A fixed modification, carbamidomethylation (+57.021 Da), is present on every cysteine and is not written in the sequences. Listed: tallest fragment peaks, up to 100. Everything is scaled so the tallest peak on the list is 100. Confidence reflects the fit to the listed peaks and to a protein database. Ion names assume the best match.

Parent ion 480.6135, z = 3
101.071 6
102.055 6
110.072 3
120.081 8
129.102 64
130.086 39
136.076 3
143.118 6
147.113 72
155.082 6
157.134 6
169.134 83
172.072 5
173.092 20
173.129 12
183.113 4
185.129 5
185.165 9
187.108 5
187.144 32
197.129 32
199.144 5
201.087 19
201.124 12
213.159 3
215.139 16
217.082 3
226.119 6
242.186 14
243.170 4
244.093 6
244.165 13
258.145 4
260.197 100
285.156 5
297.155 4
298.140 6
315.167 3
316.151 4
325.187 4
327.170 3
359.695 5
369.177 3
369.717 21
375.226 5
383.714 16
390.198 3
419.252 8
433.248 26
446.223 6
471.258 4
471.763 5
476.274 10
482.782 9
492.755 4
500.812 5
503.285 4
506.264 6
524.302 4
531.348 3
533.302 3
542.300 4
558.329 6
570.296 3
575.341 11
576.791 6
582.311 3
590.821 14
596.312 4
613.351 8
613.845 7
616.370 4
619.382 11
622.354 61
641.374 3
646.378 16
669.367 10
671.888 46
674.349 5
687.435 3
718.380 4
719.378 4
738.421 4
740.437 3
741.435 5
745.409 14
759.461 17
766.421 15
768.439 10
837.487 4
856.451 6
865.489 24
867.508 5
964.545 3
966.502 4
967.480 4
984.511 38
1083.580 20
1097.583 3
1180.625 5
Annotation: 147.113 (y1 +K), 260.197 (y2 +L), 375.226 (y3 +D), 476.274 (y4 +T), 575.341 (y5 +V), 500.812 (y9^2), 558.329 (y10^2 +D), 622.354 (y11^2 +Q), 671.888 (y12^2 +V), 197.129 (b2 +PV), 325.187 (b3 +Q), 596.312 (b5 +DR), 327.170 (b6^2 +G), 766.421 (b7 +L), 383.714 (b7^2), 865.489 (b8 +V), 433.248 (b8^2), 482.782 (b9^2 +V), 533.302 (b10^2 +T), 1180.625 (b11 +D), 590.821 (b11^2), 129.102 (y1-18), 130.086 (y1-17), 242.186 (y2-18), 243.170 (y2-17), 613.351 (y11-18^2), 613.845 (y11-17^2), 524.302 (b10-18^2), 582.311 (b11-17^2), 169.134 (a2), 738.421 (a7), 173.129 (int. VT-28), 183.113 (int. VT-18), 185.165 (int. LV-28), 199.144 (int. VV), 201.124 (int. VT), 213.159 (int. LV), 217.082 (int. TD), 244.093 (int. QD), 298.140 (int. VTD-18), 316.151 (int. VTD), 101.071 (imm. Q)
Call: PVQDRGLVVTDLK
Conf.: confident
Modifications: none | Molecular formula: C63H110N18O20 | Monoisotopic mass: 1438.8144 Da | Bonds covered: 12 of 12 | Source protein: Chitinase domain-containing protein 1 (CHID1, Q9BWS9) | Organism: Homo sapiens | Residues whose order the peaks leave open: none

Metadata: Material from Homo sapiens was analysed. Recorded for this sample: material: colorectal tissue, microdissected cells (FFPE); clinical group: adenoma. The protein sample was treated with trypsin for digestion. The peptide ions were fragmented by HCD.